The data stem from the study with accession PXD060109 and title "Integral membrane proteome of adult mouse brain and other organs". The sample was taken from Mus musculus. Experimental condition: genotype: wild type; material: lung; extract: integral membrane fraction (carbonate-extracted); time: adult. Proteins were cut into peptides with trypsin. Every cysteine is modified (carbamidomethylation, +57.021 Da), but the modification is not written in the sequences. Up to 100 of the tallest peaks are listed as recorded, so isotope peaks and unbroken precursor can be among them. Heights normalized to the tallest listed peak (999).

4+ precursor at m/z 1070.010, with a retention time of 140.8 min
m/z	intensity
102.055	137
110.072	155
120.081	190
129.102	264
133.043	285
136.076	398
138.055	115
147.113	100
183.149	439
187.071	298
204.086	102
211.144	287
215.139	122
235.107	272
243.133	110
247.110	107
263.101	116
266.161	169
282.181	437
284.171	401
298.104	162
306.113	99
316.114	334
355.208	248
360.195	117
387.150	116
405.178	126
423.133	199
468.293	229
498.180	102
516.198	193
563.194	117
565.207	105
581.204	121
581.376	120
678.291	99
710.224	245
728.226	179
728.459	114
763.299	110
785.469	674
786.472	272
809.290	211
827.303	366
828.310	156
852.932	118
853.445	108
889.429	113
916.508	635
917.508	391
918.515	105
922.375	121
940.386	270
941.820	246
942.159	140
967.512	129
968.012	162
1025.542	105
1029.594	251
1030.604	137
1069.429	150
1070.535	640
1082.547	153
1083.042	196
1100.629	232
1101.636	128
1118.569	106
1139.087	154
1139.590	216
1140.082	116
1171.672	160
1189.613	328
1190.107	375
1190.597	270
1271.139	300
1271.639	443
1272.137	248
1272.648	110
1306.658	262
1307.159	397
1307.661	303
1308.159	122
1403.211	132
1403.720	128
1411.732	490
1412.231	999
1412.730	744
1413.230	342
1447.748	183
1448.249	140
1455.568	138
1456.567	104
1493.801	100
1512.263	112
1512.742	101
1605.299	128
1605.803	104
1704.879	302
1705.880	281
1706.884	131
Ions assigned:
m/z 102.055: imm E
m/z 110.072: imm H
m/z 120.081: imm F
m/z 129.102: y1-H2O
m/z 133.043: imm C(cam)
m/z 136.076: imm Y
m/z 147.113: y1
m/z 183.149: int(PI-CO)
m/z 187.071: int(EG)
m/z 211.144: int(PI)
m/z 215.139: int(TL)
m/z 235.107: a2
m/z 243.133: int(IE)
m/z 247.110: int(M[Oxidation]V)
m/z 263.101: b2
m/z 266.161: y2-H2O
m/z 282.181: int(API)
m/z 284.171: y2
m/z 298.104: int(EGE-H2O)
m/z 306.113: int(GTM[Oxidation])
m/z 316.114: int(EGE)
m/z 355.208: y3
m/z 360.195: int(M[Oxidation]VI)
m/z 387.150: int(GEEA)
m/z 405.178: int(GTM[Oxidation]V)
m/z 423.133: b3
m/z 468.293: y4
m/z 563.194: b5-H2O
m/z 581.204: b5
m/z 581.376: y5
m/z 710.224: b6-H2O
m/z 728.226: b6
m/z 728.459: y6
m/z 785.469: y7
m/z 786.472: y7 M+1
m/z 809.290: b7-H2O
m/z 827.303: b7
m/z 828.310: b7 M+1
m/z 852.932: y16^2
m/z 916.508: y8
m/z 917.508: y8 M+1
m/z 918.515: y8 M+2
m/z 922.375: b8-H2O
m/z 940.386: b8
m/z 967.512: y18^2
m/z 968.012: y18^2 M+1
m/z 1029.594: y9
m/z 1030.604: y9 M+1
m/z 1082.547: y20^2
m/z 1083.042: y20^2 M+1
m/z 1100.629: y10
m/z 1101.636: y10 M+1
m/z 1139.087: y21^2
m/z 1139.590: y21^2 M+1
m/z 1140.082: y21^2 M+2
m/z 1171.672: y11
m/z 1189.613: y22^2
m/z 1190.107: y22^2 M+1
m/z 1271.139: y23^2
m/z 1271.639: y23^2 M+1
m/z 1272.137: y23^2 M+2
m/z 1272.648: y23^2 M+3
m/z 1306.658: y24^2
m/z 1307.159: y24^2 M+1
m/z 1307.661: y24^2 M+2
m/z 1308.159: y24^2 M+3
m/z 1403.211: y26-NH3^2
m/z 1403.720: y26-NH3^2 M+1
m/z 1411.732: y26^2
m/z 1412.231: y26^2 M+1
m/z 1412.730: y26^2 M+2
m/z 1413.230: y26^2 M+3
m/z 1455.568: b13
m/z 1456.567: b13 M+1
m/z 1704.879: y16
m/z 1705.880: y16 M+1
m/z 1706.884: y16 M+2
Best hit: DFCGTM[Oxidation]VIEGEEAPIAYTLDDTKPDGTYAAIMGFILAHK (confidence 0.99)
Mods: oxidation on M6
Elemental formula: C190H290N44O62S3
Monoisotopic mass: 4276.0054 Da
Intensity explained: 84%
Backbone bonds with an ion: 25 of 38
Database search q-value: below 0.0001
Measured neutral mass: 4276.011 Da
Order not fixed by the main ion series: D1-F2, G4-T5, E9-A13, P14-I15, T22-K23, P24-Y28